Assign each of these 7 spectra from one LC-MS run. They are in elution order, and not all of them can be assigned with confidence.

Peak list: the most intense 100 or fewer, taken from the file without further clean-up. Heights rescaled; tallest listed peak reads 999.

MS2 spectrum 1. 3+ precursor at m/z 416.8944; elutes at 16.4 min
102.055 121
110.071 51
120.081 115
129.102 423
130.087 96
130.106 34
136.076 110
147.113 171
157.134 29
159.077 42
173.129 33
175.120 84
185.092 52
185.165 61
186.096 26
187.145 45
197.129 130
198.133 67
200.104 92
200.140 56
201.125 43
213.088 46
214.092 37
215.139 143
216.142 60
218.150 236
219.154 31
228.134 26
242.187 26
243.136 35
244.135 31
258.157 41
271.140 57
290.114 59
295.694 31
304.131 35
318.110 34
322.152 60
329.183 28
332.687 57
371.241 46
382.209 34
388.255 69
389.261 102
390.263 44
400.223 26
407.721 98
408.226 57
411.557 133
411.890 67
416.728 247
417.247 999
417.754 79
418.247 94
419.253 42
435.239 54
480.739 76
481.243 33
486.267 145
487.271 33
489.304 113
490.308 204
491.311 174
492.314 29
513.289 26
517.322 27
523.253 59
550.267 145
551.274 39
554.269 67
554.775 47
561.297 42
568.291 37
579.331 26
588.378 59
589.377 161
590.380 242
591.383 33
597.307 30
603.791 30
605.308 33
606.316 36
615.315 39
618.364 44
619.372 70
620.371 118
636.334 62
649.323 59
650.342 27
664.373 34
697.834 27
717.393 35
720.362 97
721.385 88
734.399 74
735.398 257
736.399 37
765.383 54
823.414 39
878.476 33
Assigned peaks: 175.120 (y1 +R); 322.152 (y2 +M[+15.9949]); 435.239 (y3 +I); 550.267 (y4 +D); 568.291 (y9^2); 242.187 (b2 +IK); 407.721 (b7^2); 258.157 (y2-64); 371.241 (y3-64); 486.267 (y4-64); 615.315 (y5-64); 102.055 (imm. E); 487.271 (y4-64 M+1); 551.274 (y4 M+1)
ID: IKLNTEDIM[+15.9949]R (90%)
Error: +5.6 ppm; Cleavages seen: 6 of 9
Looks chimeric with: KDKIELDNFK (3+, m/z 417.23): 147.113 (y1); 408.226 (y3); 523.253 (y4); 636.334 (y5); 765.383 (y6)

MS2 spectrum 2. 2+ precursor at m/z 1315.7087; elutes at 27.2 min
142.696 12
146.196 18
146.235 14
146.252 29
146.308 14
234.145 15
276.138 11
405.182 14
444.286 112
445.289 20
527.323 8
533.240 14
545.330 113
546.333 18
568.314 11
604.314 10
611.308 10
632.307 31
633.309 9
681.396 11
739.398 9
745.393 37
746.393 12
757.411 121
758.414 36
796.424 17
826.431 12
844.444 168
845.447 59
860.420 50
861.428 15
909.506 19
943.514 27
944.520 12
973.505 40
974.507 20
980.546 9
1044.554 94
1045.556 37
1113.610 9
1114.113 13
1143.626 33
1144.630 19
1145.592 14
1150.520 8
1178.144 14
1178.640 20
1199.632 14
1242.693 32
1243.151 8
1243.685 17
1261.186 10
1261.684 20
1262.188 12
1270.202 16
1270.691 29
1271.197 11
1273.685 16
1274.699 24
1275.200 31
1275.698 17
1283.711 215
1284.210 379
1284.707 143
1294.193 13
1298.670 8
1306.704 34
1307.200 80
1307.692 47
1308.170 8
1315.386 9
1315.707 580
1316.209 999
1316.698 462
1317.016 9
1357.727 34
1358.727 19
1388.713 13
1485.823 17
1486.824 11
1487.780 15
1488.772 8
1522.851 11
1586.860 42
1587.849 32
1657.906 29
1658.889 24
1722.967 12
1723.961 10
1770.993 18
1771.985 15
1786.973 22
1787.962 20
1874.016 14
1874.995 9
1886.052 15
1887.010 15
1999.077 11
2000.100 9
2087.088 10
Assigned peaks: 234.145 (y2 +SK); 444.286 (y4 +PI); 545.330 (y5 +T); 757.411 (y7 +PD); 844.444 (y8 +S); 943.514 (y9 +V); 1143.626 (y11 +VT); 1242.693 (y12 +V); 1357.727 (y13 +D); 1485.823 (y14 +K); 1657.906 (y16 +AT); 1770.993 (y17 +I); 1113.610 (y21^2); 1178.144 (y22^2 +E); 276.138 (b2 +M[+15.9949]K); 405.182 (b3 +E); 533.240 (b4 +Q); 632.307 (b5 +V); 745.393 (b6 +I); 860.420 (b7 +D); 973.505 (b8 +I); 1145.592 (b10 +AT); 1273.685 (b11 +K); 1388.713 (b12 +D); 1487.780 (b13 +V); 1586.860 (b14 +V); 1786.973 (b16 +TV); 1874.016 (b17 +S); 527.323 (y5-18); 739.398 (y7-18); 826.431 (y8-18); 568.314 (b5-64); 681.396 (b6-64); 796.424 (b7-64); 909.506 (b8-64); 980.546 (b9-64); 1522.851 (b14-64); 1722.967 (b16-64); 604.314 (a5); 1283.711 (parent-64^2); 1306.704 (parent-18^2); 1307.200 (parent-17^2); 1315.707 (parent^2); 611.308 (int(PDTPIS)); 445.289 (y4 M+1); 546.333 (y5 M+1); 633.309 (b5 M+1); 746.393 (b6 M+1); 758.414 (y7 M+1); 845.447 (y8 M+1); 861.428 (b7 M+1); 944.520 (y9 M+1); 974.507 (b8 M+1); 1114.113 (y21^2 M+1); 1144.630 (y11 M+1); 1178.640 (y22^2 M+1); 1274.699 (b11 M+1); 1275.698 (b11 M+2); 1284.210 (parent-64^2 M+1); 1284.707 (parent-64^2 M+2); 1307.692 (parent-17^2 M+1); 1316.209 (parent^2 M+1); 1358.727 (y13 M+1); 1486.824 (y14 M+1); 1488.772 (b13 M+1); 1723.961 (b16-64 M+1); 1771.985 (y17 M+1); 1787.962 (b16 M+1)
ID: M[+15.9949]KEQVIDIATKDVVTVSPDTPISK (99%)
Error: +5.5 ppm; Cleavages seen: 18 of 23

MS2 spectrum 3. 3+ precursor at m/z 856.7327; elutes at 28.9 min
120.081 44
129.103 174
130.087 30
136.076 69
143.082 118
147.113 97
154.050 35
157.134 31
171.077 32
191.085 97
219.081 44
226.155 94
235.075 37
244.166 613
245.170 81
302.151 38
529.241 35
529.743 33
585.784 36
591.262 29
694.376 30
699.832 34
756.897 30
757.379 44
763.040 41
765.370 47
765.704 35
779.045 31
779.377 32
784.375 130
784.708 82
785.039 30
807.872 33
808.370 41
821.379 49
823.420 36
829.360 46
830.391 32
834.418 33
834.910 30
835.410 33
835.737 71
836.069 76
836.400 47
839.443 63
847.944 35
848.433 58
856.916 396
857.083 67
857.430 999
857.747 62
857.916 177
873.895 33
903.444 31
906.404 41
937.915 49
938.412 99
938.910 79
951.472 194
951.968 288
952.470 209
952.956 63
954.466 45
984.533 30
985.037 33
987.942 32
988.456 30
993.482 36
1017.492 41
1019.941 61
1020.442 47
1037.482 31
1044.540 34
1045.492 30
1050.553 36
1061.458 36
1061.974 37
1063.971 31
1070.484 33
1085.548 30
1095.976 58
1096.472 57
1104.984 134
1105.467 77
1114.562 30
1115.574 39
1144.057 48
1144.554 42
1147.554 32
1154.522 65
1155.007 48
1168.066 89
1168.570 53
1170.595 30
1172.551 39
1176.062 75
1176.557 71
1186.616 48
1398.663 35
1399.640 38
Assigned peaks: 147.113 (y1 +K); 244.166 (y2 +P); 694.376 (y6); 823.420 (y7 +E); 954.466 (y8 +M); 1172.551 (y10 +SM); 834.418 (y14^2); 951.472 (y16^2 +PH); 219.081 (b2 +SM); 529.241 (b9^2); 585.784 (b10^2 +L); 807.872 (b14^2); 937.915 (b16^2 +ME); 129.103 (y1-18); 130.087 (y1-17); 226.155 (y2-18); 1154.522 (y10-18); 993.482 (b9-64); 1061.458 (b18-17^2); 1104.984 (b19-17^2); 191.085 (a2); 302.151 (int(GPF)); 120.081 (imm. F); 136.076 (imm. Y); 245.170 (y2 M+1); 529.743 (b9^2 M+1); 808.370 (b14^2 M+1); 938.412 (b16^2 M+1); 938.910 (b16^2 M+2); 951.968 (y16^2 M+1); 952.470 (y16^2 M+2)
ID: SMGPFM[+15.9949]PHRLPESMMEYTSVPK (60%) / SM[+15.9949]GPFMPHRLPESMMEYTSVPK (35%)
Localization is not certain.

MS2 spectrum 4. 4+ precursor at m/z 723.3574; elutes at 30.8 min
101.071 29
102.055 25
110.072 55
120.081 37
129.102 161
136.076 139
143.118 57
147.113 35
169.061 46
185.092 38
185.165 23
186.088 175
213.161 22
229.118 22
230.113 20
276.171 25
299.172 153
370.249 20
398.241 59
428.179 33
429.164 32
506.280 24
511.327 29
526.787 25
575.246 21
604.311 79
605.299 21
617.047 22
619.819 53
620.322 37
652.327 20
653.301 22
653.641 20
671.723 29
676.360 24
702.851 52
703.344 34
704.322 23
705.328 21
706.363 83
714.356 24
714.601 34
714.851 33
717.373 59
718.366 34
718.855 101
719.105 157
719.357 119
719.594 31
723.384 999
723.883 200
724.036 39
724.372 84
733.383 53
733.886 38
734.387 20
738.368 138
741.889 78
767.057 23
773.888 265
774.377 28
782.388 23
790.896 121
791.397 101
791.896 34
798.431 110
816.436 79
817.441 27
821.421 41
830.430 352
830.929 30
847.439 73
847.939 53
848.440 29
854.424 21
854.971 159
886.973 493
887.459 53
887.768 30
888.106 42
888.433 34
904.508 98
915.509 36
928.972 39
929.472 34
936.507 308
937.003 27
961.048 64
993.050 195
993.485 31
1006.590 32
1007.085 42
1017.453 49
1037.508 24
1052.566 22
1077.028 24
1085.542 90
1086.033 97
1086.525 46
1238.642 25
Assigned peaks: 147.113 (y1 +K); 717.373 (y6); 816.436 (y7 +V); 915.509 (y8 +V); 1052.566 (y9 +H); 526.787 (y9^2); 1238.642 (y11 +GE); 619.819 (y11^2); 676.360 (y12^2 +I); 733.383 (y13^2 +N); 790.896 (y14^2 +D); 847.439 (y15^2 +L); 928.972 (y16^2 +Y); 993.485 (y17^2 +E); 1085.542 (y19^2 +PS); 887.768 (y23^3); 230.113 (b2 +QT); 129.102 (y1-18); 782.388 (y14-17^2); 1077.028 (y19-17^2); 428.179 (b4-18); 429.164 (b4-17); 575.246 (b5-18); 703.344 (b6-18); 704.322 (b6-17); 1017.453 (b9-17); 101.071 (a1); 718.855 (parent-18^4); 719.105 (parent-17^4); 102.055 (imm. E); 110.072 (imm. H); 120.081 (imm. F); 136.076 (imm. Y); 620.322 (y11^2 M+1); 705.328 (b6-17 M+1); 719.357 (parent-17^4 M+1); 733.886 (y13^2 M+1); 734.387 (y13^2 M+2); 791.397 (y14^2 M+1); 791.896 (y14^2 M+2); 817.441 (y7 M+1); 847.939 (y15^2 M+1); 848.440 (y15^2 M+2); 888.106 (y23^3 M+1); 888.433 (y23^3 M+2); 929.472 (y16^2 M+1)
ID: QTTDFKPSEYLDNIGEHVVGHNYVK (99%)
Error: +2.5 ppm; Cleavages seen: 14 of 24

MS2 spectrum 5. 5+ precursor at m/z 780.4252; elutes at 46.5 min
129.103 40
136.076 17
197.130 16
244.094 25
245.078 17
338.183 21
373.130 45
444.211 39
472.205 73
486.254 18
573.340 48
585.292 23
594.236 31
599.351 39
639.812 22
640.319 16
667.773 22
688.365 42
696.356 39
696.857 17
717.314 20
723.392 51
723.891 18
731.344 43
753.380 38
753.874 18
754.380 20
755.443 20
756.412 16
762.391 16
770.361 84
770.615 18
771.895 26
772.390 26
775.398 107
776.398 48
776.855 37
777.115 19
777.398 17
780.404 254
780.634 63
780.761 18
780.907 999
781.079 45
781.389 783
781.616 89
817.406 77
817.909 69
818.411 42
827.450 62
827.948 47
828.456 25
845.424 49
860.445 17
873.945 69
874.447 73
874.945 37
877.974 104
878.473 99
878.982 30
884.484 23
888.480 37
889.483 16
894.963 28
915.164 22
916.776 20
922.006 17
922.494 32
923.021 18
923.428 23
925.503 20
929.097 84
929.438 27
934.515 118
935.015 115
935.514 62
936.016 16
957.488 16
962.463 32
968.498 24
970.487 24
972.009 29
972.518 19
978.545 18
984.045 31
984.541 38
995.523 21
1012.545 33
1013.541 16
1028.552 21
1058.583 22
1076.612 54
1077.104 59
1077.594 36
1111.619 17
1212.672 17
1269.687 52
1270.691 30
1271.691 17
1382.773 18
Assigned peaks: 573.340 (y5); 688.365 (y6 +D); 775.398 (y7 +S); 888.480 (y8 +L); 1058.583 (y10 +GI); 922.006 (y17^2); 978.545 (y18^2 +I); 1076.612 (y20^2 +PV); 639.812 (b11^2); 696.356 (b12^2 +I); 753.380 (b13^2 +N); 817.406 (b14^2 +Q); 873.945 (b15^2 +L); 972.009 (b17^2 +PV); 1028.552 (b18^2 +I); 444.211 (int(INSE)); 136.076 (imm. Y); 640.319 (b11^2 M+1); 696.857 (b12^2 M+1); 776.398 (y7 M+1); 777.398 (y7 M+2); 817.909 (b14^2 M+1); 818.411 (b14^2 M+2); 874.447 (b15^2 M+1); 874.945 (b15^2 M+2); 889.483 (y8 M+1); 972.518 (b17^2 M+1)
ID: KMDLYGDGREIINQLPVINSENKLVGILSDGDILR (90%)
Error: +5.8 ppm; Cleavages seen: 12 of 34

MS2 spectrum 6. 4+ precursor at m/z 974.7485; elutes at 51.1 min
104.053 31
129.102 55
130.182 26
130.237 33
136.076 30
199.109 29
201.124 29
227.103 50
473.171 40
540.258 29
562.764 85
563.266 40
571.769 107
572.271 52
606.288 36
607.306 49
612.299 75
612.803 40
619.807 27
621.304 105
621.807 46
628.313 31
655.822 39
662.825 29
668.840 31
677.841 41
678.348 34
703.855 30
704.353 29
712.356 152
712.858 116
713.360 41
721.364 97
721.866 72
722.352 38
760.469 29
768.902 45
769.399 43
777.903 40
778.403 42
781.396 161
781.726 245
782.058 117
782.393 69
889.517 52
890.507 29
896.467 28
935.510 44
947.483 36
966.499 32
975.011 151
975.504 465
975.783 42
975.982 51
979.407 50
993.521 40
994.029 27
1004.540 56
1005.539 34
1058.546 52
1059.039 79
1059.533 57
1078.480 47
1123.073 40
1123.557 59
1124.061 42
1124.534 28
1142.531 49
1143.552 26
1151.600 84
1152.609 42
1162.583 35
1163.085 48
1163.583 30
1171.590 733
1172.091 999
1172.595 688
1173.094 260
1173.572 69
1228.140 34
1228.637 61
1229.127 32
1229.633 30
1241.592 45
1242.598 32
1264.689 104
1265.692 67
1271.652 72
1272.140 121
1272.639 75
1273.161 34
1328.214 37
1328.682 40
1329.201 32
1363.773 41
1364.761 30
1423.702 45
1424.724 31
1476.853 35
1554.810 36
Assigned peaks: 760.469 (y7); 889.517 (y8 +E); 1004.540 (y9 +D); 1151.600 (y10 +F); 1264.689 (y11 +L); 1363.773 (y12 +V); 1476.853 (y13 +L); 935.510 (y16^2 +ETY); 1058.546 (y18^2 +MD); 1123.073 (y19^2 +E); 1171.590 (y20^2 +P); 781.396 (y20^3); 1228.140 (y21^2 +I); 1271.652 (y22^2 +S); 1328.214 (y23^2 +L); 896.467 (b8); 1142.531 (b10 +MD); 571.769 (b10^2); 1241.592 (b11 +V); 621.304 (b11^2); 677.841 (b12^2 +L); 721.364 (b13^2 +S); 1554.810 (b14 +I); 777.903 (b14^2); 129.102 (y1-18); 1162.583 (y20-18^2); 540.258 (b4-18); 1124.534 (b10-18); 562.764 (b10-18^2); 612.299 (b11-18^2); 668.840 (b12-18^2); 1423.702 (b13-18); 712.356 (b13-18^2); 768.902 (b14-18^2); 947.483 (b17-18^2); 199.109 (int(PE-28)); 201.124 (int(LS)); 227.103 (int(PE)); 473.171 (int(PEMD)); 104.053 (imm. M); 136.076 (imm. Y); 563.266 (b10-18^2 M+1); 572.271 (b10^2 M+1); 612.803 (b11-18^2 M+1); 621.807 (b11^2 M+1); 678.348 (b12^2 M+1); 712.858 (b13-18^2 M+1); 713.360 (b13-18^2 M+2); 721.866 (b13^2 M+1); 769.399 (b14-18^2 M+1); 778.403 (b14^2 M+1); 781.726 (y20^3 M+1); 782.058 (y20^3 M+2); 782.393 (y20^3 M+3); 1005.539 (y9 M+1); 1059.039 (y18^2 M+1); 1059.533 (y18^2 M+2); 1152.609 (y10 M+1); 1163.085 (y20-18^2 M+1); 1163.583 (y20-18^2 M+2); 1172.091 (y20^2 M+1); 1172.595 (y20^2 M+2); 1173.094 (y20^2 M+3); 1228.637 (y21^2 M+1); 1242.598 (b11 M+1); 1265.692 (y11 M+1)
ID: EYKHPAGLMDVLSIPEMDETYLVLFDESGRISLK (99%)
Error: +5.8 ppm; Cleavages seen: 16 of 33

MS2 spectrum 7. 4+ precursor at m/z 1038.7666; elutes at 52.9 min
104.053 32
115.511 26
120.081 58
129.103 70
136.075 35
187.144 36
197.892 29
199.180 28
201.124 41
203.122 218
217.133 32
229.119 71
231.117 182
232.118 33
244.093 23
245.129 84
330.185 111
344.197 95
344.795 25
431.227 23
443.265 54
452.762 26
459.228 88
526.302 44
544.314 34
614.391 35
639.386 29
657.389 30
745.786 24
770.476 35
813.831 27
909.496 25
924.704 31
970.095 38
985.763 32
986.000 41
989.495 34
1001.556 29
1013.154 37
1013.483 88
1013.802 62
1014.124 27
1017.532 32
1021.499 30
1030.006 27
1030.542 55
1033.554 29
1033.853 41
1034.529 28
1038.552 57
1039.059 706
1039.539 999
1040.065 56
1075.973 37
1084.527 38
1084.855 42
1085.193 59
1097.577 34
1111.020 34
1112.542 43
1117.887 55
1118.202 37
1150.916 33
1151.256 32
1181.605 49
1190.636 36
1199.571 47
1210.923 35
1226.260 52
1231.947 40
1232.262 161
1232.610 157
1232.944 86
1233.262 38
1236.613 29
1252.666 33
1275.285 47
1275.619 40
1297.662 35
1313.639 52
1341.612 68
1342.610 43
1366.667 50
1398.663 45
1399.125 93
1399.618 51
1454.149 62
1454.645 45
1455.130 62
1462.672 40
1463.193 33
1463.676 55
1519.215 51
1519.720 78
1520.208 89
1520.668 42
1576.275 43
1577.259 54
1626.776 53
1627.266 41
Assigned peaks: 614.391 (y5); 1075.973 (y17^2); 1341.612 (y22^2); 1398.663 (y23^2 +N); 1462.672 (y24^2 +Q); 1519.215 (y25^2 +L); 1013.154 (y25^3); 1084.527 (y27^3 +TI); 1199.571 (y30^3 +FVV); 1231.947 (y31^3 +P); 231.117 (b2 +MV); 330.185 (b3 +V); 459.228 (b4 +E); 1001.556 (y8-17); 1454.149 (y24-17^2); 203.122 (a2); 344.197 (int(PFV)); 443.265 (int(PFVV)); 544.314 (int(PFVVT)); 104.053 (imm. M); 120.081 (imm. F); 136.075 (imm. Y); 232.118 (b2 M+1); 1013.483 (y25^3 M+1); 1084.855 (y27^3 M+1); 1085.193 (y27^3 M+2); 1454.645 (y24-17^2 M+1); 1519.720 (y25^2 M+1)
ID: MVVEPFVVTILQNGDIFVHDYEESEENEKM[+15.9949]PKKEI (90%)
Error: +6.1 ppm; Cleavages seen: 11 of 34

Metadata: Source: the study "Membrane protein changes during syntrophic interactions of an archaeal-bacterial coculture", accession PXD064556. Organisms in this study: Nitratidesulfovibrio vulgaris str. Hildenborough and Methanococcus maripaludis S2. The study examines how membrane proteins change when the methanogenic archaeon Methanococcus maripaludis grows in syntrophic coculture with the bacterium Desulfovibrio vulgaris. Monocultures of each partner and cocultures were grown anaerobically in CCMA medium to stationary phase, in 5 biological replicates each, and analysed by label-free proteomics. Stationary-phase cells pelleted, washed, sonicated in Tris; 100 µg protein reduced, alkylated and trypsin-digested by protein aggregation capture; peptides analysed by EASY nanoLC1000 with Orbitrap Exploris 480 MS/MS, label-free. Recorded for this sample: treatment: monoculture; material: whole cells; medium: CCMA medium, anaerobic, 37 °C; time: stationary phase. Digestion enzyme: trypsin. Fragment spectra were generated by HCD and measured on Orbitrap Exploris 480.